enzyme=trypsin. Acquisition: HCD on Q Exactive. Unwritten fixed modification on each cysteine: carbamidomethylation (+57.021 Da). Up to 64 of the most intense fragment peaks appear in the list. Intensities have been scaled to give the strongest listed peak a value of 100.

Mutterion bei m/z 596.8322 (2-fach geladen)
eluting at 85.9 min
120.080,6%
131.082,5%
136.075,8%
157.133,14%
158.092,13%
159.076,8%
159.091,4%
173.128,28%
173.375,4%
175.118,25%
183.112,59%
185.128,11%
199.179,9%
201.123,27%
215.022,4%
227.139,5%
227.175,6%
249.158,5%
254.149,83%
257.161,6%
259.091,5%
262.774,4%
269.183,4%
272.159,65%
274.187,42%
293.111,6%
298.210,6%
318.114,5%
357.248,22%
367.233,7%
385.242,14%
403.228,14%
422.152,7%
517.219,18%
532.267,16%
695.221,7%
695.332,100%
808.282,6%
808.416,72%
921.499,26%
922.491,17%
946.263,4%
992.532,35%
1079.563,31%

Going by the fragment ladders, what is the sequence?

Precursor m/z 596.8322, charge 2+, neutral mass 1191.650 Da.

Beginning at water plus a proton (19.018), read the y ions from the C-terminus:
y1 175.118: +156.100 = R
y2 274.187: +99.069 = V
y3 403.228: +129.041 = E
y4 532.267: +129.039 = E
y5 695.332: +163.065 = Y
y6 808.416: +113.084 = L/I
y7 921.499: +113.083 = L/I
y8 992.532: +71.033 = A
y9 1079.563: +87.031 = S
Remainder from the last y ion to MH+: 113.09 = L/I

The b series goes from the N-terminus, and its starting value is a proton (1.007):
b2 201.123: +200.116 = a gap consistent with L/I + S, or T + V
b3 272.159: +71.036 = A
b4 385.242: +113.083 = L/I

We match the spectrum to ISALIYEEVR, calculated mass 1191.650 Da. The mass differences alone cannot distinguish L from I.

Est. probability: 0.99
Identified fragments:
131.082	SA-CO internal
136.075	imm Y
157.133	AL-CO internal
158.092	y1-NH3
159.076	SA internal
173.128	a2
175.118	y1
183.112	b2-H2O
185.128	AL internal
199.179	LI-CO internal
201.123	b2
227.175	LI internal
254.149	b3-H2O
257.161	y2-NH3
259.091	EE internal
272.159	b3
274.187	y2
293.111	YE internal
298.210	ALI internal
357.248	a4
367.233	b4-H2O
385.242	b4
403.228	y3
422.152	YEE internal
532.267	y4
695.332	y5
808.416	y6
921.499	y7
992.532	y8
1079.563	y9